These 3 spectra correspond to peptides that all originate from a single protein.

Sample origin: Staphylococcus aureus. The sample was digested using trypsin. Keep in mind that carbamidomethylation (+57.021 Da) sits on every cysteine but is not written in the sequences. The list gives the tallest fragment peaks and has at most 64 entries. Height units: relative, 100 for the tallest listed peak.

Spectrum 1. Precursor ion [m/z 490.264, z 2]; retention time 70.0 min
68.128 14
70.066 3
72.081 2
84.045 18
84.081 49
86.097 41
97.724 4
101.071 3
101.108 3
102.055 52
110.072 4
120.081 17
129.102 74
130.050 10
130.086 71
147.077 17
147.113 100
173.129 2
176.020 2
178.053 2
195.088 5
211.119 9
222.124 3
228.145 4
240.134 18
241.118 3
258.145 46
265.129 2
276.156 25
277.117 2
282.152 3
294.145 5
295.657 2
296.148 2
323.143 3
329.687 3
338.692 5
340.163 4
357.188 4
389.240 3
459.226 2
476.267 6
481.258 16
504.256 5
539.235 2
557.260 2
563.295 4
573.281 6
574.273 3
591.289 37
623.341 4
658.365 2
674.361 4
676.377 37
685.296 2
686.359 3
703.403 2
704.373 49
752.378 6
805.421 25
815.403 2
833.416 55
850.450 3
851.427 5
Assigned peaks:
  147.11 y1
  276.16 y2
  389.24 y3
  476.27 y4
  623.34 y5
  752.38 y6
  228.15 b2
  357.19 b3
  504.26 b4
  591.29 b5
  296.15 b5²⁺
  704.37 b6
  833.42 b7
  129.10 y1-H2O
  130.09 y1-NH3
  258.15 y2-H2O
  211.12 b2-NH3
  340.16 b3-NH3
  573.28 b5-H2O
  686.36 b6-H2O
  815.40 b7-H2O
  563.30 a5
  676.38 a6
  805.42 a7
  481.26 prec-H2O²⁺
  277.12 internal EF
  84.05 immonium E-H2O
  84.08 immonium K-NH3
  86.10 immonium L/I
  101.11 immonium K
  102.06 immonium E
  120.08 immonium F
Shortlist:
1. AREFSLEK: very strong, 99%

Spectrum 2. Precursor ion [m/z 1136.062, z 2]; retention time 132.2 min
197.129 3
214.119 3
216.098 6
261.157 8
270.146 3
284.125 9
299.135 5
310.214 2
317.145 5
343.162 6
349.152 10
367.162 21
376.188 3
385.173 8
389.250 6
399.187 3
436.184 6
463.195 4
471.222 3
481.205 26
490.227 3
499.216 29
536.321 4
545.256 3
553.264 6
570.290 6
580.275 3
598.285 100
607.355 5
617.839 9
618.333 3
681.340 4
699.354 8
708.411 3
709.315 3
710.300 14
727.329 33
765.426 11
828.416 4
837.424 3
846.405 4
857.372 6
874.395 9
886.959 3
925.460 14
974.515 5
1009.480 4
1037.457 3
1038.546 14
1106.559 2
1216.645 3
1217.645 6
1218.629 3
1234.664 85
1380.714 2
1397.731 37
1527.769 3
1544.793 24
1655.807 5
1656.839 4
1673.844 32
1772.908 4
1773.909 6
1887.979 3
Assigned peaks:
  261.16 y2
  389.25 y3
  536.32 y4
  607.36 y5
  708.41 y6
  765.43 y7
  925.46 y8
  1038.55 y9
  1234.66 y11
  617.84 y11²⁺
  1397.73 y12
  1544.79 y13
  1673.84 y14
  837.42 y14²⁺
  1772.91 y15
  886.96 y15²⁺
  284.13 b3
  385.17 b4
  499.22 b5
  598.29 b6
  727.33 b7
  874.40 b8
  1037.46 b9
  1216.65 y11-H2O
  1217.65 y11-NH3
  1380.71 y12-NH3
  1527.77 y13-NH3
  828.42 y14-H2O²⁺
  367.16 b4-H2O
  481.21 b5-H2O
  580.28 b6-H2O
  709.32 b7-H2O
  710.30 b7-NH3
  857.37 b8-NH3
  471.22 a5
  570.29 a6
  846.41 a8
  197.13 internal PV
  214.12 internal NV
  216.10 internal TN
  299.14 internal TTN-H2O
  310.21 internal PVL
  317.15 internal TTN
  343.16 internal NVE
  376.19 internal VEF
  1773.91 y15 iso1
Shortlist:
1. (-17.03)-QATTNVEFYPVLCGTAFKNK: very strong, 99%

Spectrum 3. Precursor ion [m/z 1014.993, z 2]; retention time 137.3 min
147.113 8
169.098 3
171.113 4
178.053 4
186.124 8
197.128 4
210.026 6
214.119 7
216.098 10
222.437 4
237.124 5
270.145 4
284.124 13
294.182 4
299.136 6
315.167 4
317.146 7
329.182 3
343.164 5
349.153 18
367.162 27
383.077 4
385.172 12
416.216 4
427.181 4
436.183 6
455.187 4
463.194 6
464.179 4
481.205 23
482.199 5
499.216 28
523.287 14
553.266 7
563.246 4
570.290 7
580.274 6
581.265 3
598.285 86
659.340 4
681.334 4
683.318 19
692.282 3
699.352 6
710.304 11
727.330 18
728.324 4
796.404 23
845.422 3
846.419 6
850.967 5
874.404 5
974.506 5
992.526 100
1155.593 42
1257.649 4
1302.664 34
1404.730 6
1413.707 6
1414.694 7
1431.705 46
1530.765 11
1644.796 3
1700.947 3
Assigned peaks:
  147.11 y1
  294.18 y2
  523.29 y5
  683.32 y6
  796.40 y7
  992.53 y9
  1155.59 y10
  1302.66 y11
  1431.71 y12
  1530.77 y13
  1644.80 y14
  284.12 b3
  385.17 b4
  499.22 b5
  598.29 b6
  727.33 b7
  874.40 b8
  974.51 y9-H2O
  1413.71 y12-H2O
  1414.69 y12-NH3
  367.16 b4-H2O
  481.21 b5-H2O
  580.27 b6-H2O
  581.27 b6-NH3
  710.30 b7-NH3
  570.29 a6
  186.12 internal NV-CO
  197.13 internal PV
  214.12 internal NV
  216.10 internal TN
  299.14 internal TTN-H2O
  315.17 internal TNV
  317.15 internal TTN
  343.16 internal NVE
  416.22 internal TTNV
Shortlist:
1. (-17.03)-QATTNVEFYPVLCGTAFK: very strong, 99%

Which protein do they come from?
Elongation factor G (fusA, P68790).

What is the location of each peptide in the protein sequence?
AREFSLEK (2-9), QATTNVEFYPVLCGTAFK (246-263), QATTNVEFYPVLCGTAFKNK (246-265).

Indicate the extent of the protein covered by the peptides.
Sequence coverage: 28/693 residues, 4%.